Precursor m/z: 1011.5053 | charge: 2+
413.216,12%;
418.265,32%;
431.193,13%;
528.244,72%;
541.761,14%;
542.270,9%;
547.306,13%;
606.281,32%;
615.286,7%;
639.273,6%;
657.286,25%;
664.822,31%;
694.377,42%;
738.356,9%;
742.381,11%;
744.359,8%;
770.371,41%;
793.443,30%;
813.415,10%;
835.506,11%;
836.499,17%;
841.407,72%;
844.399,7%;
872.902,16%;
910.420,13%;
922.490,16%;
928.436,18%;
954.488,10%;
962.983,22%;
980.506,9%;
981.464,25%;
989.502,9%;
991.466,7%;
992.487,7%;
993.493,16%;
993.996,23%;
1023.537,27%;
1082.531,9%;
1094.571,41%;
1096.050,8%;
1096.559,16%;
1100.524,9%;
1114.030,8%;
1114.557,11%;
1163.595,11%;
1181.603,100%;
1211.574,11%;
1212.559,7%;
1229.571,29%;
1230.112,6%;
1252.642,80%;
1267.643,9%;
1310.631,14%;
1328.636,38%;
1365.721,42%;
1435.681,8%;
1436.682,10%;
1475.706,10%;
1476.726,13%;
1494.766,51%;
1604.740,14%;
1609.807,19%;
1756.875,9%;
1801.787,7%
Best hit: PPGFEELASATEVFETGIK
ID confidence: almost certain, 99%
PTMs: none; Monoisotopic mass: 2020.9993 Da; Error: -1.6 ppm; Share of listed intensity explained: 69%; Bonds covered: 12 of 18; Termini: one end was not made by the enzyme; Residues the ladder does not order: P2-E5, T16-K19
Peak labels:
413.216,12% "?";
418.265,32% "y4";
431.193,13% "PGFE internal";
528.244,72% "b5";
541.761,14% "?";
542.270,9% "?";
547.306,13% "y5";
606.281,32% "?";
615.286,7% "?";
639.273,6% "b6-H2O";
657.286,25% "b6";
664.822,31% "?";
694.377,42% "y6";
738.356,9% "?";
742.381,11% "?";
744.359,8% "?";
770.371,41% "b7";
793.443,30% "y7";
813.415,10% "a8";
835.506,11% "?";
836.499,17% "?";
841.407,72% "b8";
844.399,7% "?";
872.902,16% "?";
910.420,13% "b9-H2O";
922.490,16% "y8";
928.436,18% "b9";
954.488,10% "?";
962.983,22% "y18 2+";
980.506,9% "?";
981.464,25% "b10-H2O";
989.502,9% "?";
991.466,7% "?";
992.487,7% "?";
993.493,16% "?";
993.996,23% "?";
1023.537,27% "y9";
1082.531,9% "?";
1094.571,41% "y10";
1096.050,8% "?";
1096.559,16% "?";
1100.524,9% "b11";
1114.030,8% "?";
1114.557,11% "?";
1163.595,11% "y11-H2O";
1181.603,100% "y11";
1211.574,11% "?";
1212.559,7% "?";
1229.571,29% "b12";
1230.112,6% "?";
1252.642,80% "y12";
1267.643,9% "?";
1310.631,14% "b13-H2O";
1328.636,38% "b13";
1365.721,42% "y13";
1435.681,8% "?";
1436.682,10% "?";
1475.706,10% "b14";
1476.726,13% "?";
1494.766,51% "y14";
1604.740,14% "b15";
1609.807,19% "?";
1756.875,9% "?";
1801.787,7% "?"

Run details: Peptides were generated by digestion with trypsin. Instrument: LTQ Orbitrap Velos (fragmentation by CID).